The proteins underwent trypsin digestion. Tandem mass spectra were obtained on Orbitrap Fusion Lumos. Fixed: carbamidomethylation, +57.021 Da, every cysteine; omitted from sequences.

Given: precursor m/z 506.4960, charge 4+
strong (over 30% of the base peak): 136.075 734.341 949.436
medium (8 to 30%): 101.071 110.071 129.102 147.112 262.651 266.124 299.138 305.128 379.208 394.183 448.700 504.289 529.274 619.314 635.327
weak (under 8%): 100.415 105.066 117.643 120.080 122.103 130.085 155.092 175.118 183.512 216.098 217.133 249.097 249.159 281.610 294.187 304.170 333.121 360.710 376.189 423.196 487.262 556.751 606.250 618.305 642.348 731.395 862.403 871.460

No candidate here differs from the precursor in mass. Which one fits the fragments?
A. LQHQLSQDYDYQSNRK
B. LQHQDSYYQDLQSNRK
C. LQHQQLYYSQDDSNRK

Pick C, LQHQQLYYSQDDSNRK.

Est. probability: 0.99
Peak identities:
imm. Q 101.071
imm. H 110.071
y1-H2O 129.102
y1-NH3 130.085
imm. Y 136.075
y1 147.112
internal SQ 216.098
internal QH 266.124
b3 379.208
internal QHQ 394.183
y7-NH3++ 423.196
y4-NH3 487.262
y4 504.289
y9++ 556.751
b5-NH3 618.305
y5 619.314
b5 635.327
y6 734.341
y7 862.403
y8 949.436